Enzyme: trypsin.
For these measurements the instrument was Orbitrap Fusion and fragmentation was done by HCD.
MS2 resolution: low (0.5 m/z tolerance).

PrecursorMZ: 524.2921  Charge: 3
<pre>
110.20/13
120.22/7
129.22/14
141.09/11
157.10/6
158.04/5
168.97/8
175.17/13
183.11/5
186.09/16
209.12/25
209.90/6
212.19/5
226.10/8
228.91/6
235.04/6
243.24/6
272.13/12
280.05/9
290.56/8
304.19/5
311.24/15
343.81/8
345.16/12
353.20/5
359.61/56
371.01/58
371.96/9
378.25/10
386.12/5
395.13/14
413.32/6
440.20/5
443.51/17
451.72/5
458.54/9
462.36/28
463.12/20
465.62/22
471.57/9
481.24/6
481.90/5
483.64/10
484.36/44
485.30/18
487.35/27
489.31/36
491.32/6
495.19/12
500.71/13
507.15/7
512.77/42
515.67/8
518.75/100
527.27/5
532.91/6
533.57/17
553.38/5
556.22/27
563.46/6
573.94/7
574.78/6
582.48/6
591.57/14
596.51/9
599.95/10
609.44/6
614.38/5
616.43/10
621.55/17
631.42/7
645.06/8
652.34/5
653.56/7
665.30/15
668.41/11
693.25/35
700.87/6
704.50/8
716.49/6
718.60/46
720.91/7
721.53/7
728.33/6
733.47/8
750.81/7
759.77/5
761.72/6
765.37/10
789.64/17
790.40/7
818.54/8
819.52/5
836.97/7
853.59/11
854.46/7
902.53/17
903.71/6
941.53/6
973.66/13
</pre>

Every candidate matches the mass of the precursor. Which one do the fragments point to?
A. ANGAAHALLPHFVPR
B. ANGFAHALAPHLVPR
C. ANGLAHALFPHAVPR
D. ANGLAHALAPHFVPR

B (ANGFAHALAPHLVPR). Matched b and y ions stand at 14 for A, 22 for B, 9 for C and 12 for D.

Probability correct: 99%
Fragment assignments: precursor-H2O³⁺ = 518.75, y10³⁺ or y3 = 371.01, y6²⁺ = 359.61, y6 = 718.60, y4 = 484.36, y13²⁺ = 693.25, y10²⁺ = 556.22, y9²⁺ = 487.35, y4 13C = 485.30, y8 = 902.53, y5 = 621.55, y7 = 789.64, b2 = 186.09, y5²⁺ = 311.24, y12²⁺ = 665.30, y11²⁺ = 591.57, imm(H) = 110.20, y1 = 175.17, y9 = 973.66, y2 = 272.13, b9 = 853.59, b3-NH3 = 226.10, imm(F) = 120.22, b9 13C = 854.46, y8 13C = 903.71, b3 = 243.24